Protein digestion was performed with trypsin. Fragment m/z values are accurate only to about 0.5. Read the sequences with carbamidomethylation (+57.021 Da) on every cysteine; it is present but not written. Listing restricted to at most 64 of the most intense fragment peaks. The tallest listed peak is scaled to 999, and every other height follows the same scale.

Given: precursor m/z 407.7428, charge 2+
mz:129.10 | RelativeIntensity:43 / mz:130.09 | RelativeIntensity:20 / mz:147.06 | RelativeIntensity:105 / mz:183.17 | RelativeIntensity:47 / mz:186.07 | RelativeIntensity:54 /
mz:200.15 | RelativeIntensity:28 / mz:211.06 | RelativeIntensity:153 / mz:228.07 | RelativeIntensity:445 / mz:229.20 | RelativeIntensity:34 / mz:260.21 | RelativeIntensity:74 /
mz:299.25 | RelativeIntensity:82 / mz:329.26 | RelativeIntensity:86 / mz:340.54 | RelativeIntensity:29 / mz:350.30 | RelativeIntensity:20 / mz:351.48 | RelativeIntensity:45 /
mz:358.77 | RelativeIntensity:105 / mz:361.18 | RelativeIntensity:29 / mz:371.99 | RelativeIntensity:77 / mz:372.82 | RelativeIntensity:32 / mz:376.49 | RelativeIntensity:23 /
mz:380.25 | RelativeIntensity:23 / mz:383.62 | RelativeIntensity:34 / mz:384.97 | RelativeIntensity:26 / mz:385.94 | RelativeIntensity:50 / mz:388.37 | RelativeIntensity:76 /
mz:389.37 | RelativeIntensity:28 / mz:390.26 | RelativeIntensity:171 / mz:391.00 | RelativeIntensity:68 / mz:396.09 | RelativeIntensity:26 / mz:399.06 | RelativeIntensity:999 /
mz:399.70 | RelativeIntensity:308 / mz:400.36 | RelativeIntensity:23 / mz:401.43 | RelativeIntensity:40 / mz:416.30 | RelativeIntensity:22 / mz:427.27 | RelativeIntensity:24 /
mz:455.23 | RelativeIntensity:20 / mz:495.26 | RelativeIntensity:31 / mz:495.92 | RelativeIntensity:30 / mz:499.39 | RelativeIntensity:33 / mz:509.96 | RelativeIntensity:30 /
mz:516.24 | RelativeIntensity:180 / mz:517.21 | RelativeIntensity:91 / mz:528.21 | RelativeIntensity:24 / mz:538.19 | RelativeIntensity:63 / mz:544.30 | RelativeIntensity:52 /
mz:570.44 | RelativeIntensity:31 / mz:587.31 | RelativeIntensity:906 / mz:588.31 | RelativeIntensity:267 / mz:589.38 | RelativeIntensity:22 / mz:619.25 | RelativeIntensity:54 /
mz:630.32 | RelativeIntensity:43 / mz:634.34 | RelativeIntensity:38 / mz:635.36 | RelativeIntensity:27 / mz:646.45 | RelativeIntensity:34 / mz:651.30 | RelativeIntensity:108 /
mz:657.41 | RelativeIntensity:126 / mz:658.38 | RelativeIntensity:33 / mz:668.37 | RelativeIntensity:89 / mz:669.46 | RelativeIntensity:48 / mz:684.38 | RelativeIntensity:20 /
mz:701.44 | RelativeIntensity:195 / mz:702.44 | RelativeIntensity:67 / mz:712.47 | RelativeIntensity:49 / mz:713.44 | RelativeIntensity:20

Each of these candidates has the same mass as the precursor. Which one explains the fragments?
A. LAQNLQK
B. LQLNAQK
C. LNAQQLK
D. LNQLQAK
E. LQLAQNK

LNAQQLK, option C.

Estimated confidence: 0.99
Explained peaks:
y1 +K 147.06
y2 +L 260.21
y3 +Q 388.37
y4 +Q 516.24
y5 +A 587.31
y6 +N 701.44
b2 +LN 228.07
b3 +A 299.25
b4 +Q 427.27
b6 +QL 668.37
y1-H2O 129.10
y6-NH3 684.38
b2-NH3 211.06
b5-NH3 538.19
b6-NH3 651.30
a2 200.15
parent-H2O^2 399.06
parent-NH3^2 399.70
y3 iso1 389.37
y5 iso1 588.31
b6 iso1 669.46
y6 iso1 702.44